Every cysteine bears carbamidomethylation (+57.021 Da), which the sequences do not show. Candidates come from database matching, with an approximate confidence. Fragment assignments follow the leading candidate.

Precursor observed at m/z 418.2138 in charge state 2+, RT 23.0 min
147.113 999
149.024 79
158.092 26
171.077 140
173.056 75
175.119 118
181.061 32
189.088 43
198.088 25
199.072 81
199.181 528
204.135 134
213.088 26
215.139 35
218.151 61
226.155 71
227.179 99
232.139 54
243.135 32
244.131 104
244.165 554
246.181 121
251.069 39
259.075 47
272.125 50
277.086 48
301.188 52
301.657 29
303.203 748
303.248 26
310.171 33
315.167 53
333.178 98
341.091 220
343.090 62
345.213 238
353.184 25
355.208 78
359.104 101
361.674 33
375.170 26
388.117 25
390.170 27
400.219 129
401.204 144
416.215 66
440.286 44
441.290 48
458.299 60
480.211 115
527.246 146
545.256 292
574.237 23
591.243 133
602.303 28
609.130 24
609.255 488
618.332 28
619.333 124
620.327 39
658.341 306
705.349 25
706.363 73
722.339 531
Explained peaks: y1 at 147.113, y2 at 204.135, y3 at 333.178, y4 at 480.211, y5 at 609.255, y6 at 722.339, y6++ at 361.674, b2 at 227.179, y3-H2O at 315.167, y4-CH4SO at 416.215, y5-CH4SO at 545.256, y5-H2O at 591.243, y6-CH4SO at 658.341, a2 at 199.181, internal-LEM[Oxidation] at 390.170
Candidate peptides:
1) ILEM[Oxidation]EGK, near certain
Chemical formula: C35H62N8O13S | Precursor mass error: -3.2 ppm | Share of listed intensity explained: 47% | Bonds covered: 6 of 6 | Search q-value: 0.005 | Residues the ladder does not order: none

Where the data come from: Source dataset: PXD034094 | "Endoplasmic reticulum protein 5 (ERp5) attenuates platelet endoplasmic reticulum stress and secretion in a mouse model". Species: Mus musculus. Sample conditions: genotype: wild type; material: platelet releasate; treatment: thrombin 0.5 U/ml; time: 5 min; sex: male. Proteins were subjected to digestion with trypsin. MS2 spectra: HCD, acquired on Q Exactive HF.